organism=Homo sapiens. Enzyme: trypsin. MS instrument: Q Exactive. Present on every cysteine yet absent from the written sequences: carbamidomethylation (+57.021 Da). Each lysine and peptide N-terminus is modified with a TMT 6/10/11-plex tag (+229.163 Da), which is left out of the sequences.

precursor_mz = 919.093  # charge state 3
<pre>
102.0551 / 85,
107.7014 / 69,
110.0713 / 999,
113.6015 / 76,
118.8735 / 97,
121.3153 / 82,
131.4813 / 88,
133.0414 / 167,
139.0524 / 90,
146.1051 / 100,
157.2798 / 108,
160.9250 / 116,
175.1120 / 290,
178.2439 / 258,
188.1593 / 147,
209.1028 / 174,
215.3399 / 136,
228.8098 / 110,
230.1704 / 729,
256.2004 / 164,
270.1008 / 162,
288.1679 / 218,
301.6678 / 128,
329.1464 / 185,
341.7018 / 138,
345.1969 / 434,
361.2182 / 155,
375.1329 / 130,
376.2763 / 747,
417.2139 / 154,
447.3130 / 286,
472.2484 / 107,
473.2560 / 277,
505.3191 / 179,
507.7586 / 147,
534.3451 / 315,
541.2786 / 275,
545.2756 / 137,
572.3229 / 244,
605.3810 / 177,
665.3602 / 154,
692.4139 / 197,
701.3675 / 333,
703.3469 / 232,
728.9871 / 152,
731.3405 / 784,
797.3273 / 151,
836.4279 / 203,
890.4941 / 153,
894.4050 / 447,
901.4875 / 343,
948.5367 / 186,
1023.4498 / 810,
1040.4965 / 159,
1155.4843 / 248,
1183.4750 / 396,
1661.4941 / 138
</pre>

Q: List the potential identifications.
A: {"EDAGEYECHASNSQGQASASAK": "confident, 98%"}

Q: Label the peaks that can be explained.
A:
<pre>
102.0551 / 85 imm(E),
107.7014 / 69 ?,
110.0713 / 999 imm(H),
113.6015 / 76 ?,
118.8735 / 97 ?,
121.3153 / 82 ?,
131.4813 / 88 ?,
133.0414 / 167 imm(C(cam)),
139.0524 / 90 ?,
146.1051 / 100 ?,
157.2798 / 108 ?,
160.9250 / 116 ?,
175.1120 / 290 ?,
178.2439 / 258 ?,
188.1593 / 147 ?,
209.1028 / 174 ?,
215.3399 / 136 ?,
228.8098 / 110 ?,
230.1704 / 729 whole tag,
256.2004 / 164 ?,
270.1008 / 162 ?,
288.1679 / 218 ?,
301.6678 / 128 ?,
329.1464 / 185 ?,
341.7018 / 138 ?,
345.1969 / 434 ?,
361.2182 / 155 ?,
375.1329 / 130 ?,
376.2763 / 747 y1,
417.2139 / 154 ?,
447.3130 / 286 y2,
472.2484 / 107 ?,
473.2560 / 277 ?,
505.3191 / 179 ?,
507.7586 / 147 ?,
534.3451 / 315 y3,
541.2786 / 275 ?,
545.2756 / 137 b3,
572.3229 / 244 ?,
605.3810 / 177 y4,
665.3602 / 154 ?,
692.4139 / 197 y5,
701.3675 / 333 ?,
703.3469 / 232 a5,
728.9871 / 152 ?,
731.3405 / 784 b5,
797.3273 / 151 ?,
836.4279 / 203 ?,
890.4941 / 153 ?,
894.4050 / 447 b6,
901.4875 / 343 ?,
948.5367 / 186 y8,
1023.4498 / 810 b7,
1040.4965 / 159 ?,
1155.4843 / 248 a8,
1183.4750 / 396 b8,
1661.4941 / 138 ?
</pre>

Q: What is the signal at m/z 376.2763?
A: The signal at m/z 376.2763 corresponds to y1, namely the last residue (K), charge 1+.

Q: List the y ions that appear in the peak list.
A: y1, y2, y3, y4, y5 and y8.